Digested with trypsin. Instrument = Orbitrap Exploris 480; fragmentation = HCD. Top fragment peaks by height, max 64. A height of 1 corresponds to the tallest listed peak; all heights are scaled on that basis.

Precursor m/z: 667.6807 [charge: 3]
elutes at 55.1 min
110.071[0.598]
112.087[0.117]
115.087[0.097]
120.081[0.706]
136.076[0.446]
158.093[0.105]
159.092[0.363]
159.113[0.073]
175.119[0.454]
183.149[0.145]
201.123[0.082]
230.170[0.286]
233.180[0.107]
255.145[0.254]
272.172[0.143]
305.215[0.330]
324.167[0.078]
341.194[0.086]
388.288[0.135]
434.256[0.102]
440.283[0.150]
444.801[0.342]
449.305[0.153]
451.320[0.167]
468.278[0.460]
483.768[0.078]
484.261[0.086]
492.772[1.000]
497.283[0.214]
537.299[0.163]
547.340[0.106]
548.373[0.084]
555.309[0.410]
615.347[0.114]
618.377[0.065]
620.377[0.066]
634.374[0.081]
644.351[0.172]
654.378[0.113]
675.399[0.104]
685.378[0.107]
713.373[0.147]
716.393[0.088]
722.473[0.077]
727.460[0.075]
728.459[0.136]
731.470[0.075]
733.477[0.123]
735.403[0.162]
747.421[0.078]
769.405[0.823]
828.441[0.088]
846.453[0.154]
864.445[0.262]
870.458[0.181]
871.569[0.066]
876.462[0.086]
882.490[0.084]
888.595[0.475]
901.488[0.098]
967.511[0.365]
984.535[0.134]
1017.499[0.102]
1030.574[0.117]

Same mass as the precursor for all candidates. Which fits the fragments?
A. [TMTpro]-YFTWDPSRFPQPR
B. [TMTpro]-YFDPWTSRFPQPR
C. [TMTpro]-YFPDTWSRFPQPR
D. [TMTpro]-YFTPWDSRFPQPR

It is A, [TMTpro]-YFTWDPSRFPQPR. b and y ions that find a matching peak: 10 for A, 6 for B, 6 for C and 7 for D.

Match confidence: very high, 99%
Peak identities: 112.09 immonium R-17, 120.08 immonium F, 136.08 immonium Y, 158.09 y1-17, 159.09 immonium W, 175.12 y1, 255.15 y2-17, 272.17 y2, 305.22 cleaved tag, 341.19 int(PSR), 440.28 a1, 468.28 b1, 483.77 y8-18^2+, 484.26 y8-17^2+, 492.77 y8^2+, 497.28 y4, 615.35 b2, 644.35 y5, 713.37 int(PSRFPQ), 716.39 b3, 870.46 y7-17, 967.51 y8-17, 984.54 y8, 1017.50 b5